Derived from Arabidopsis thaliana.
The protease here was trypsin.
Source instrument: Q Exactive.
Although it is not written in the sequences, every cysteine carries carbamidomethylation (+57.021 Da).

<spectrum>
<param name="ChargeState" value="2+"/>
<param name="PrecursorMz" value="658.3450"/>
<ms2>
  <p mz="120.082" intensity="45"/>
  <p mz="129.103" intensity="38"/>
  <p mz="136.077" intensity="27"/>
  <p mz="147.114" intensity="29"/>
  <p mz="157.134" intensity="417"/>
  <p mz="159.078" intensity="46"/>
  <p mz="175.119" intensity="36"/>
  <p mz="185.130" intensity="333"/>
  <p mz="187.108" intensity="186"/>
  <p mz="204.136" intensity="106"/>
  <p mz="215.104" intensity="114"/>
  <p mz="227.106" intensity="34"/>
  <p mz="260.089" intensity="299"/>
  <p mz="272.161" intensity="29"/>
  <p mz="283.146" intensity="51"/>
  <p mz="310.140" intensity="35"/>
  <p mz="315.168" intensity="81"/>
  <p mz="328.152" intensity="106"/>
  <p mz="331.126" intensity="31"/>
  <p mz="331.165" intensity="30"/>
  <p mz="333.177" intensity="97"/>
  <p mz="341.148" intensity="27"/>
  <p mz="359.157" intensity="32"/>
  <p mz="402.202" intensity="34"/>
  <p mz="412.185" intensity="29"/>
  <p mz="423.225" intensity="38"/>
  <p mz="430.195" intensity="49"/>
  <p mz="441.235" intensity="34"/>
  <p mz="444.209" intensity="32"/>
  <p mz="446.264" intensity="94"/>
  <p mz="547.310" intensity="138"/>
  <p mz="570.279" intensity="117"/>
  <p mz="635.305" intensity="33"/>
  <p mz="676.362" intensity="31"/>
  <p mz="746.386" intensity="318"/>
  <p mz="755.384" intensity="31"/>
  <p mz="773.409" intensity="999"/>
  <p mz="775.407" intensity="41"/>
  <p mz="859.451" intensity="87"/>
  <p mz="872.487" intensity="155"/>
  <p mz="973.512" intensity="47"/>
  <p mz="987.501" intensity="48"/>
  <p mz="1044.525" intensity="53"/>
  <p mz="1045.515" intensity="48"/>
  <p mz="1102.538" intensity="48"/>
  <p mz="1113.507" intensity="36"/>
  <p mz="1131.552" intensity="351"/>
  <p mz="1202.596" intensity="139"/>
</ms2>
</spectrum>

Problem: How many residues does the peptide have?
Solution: Its length is 13 residues.

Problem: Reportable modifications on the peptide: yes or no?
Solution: No, none to report.

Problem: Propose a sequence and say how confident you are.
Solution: IASGDVPETIEGK
Certainty: 99%
Runners-up: nothing close

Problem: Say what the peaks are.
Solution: 147.114 (y1), 204.136 (y2), 333.177 (y3), 446.264 (y4), 547.310 (y5), 676.362 (y6), 773.409 (y7), 872.487 (y8), 987.501 (y9), 1044.525 (y10), 1131.552 (y11), 1202.596 (y12), 185.130 (b2), 272.161 (b3), 444.209 (b5), 129.103 (y1-H2O), 187.108 (y2-NH3), 315.168 (y3-H2O), 755.384 (y7-H2O), 157.134 (a2), 159.078 (internal AS), 215.104 (internal DV), 227.106 (internal PE), 260.089 (internal SGD), 310.140 (internal PET-H2O), 328.152 (internal PET), 331.126 (internal ASGD), 359.157 (internal SGDV), 441.235 (internal PETI), 570.279 (internal PETIE)

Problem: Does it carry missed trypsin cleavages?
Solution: Count: 0.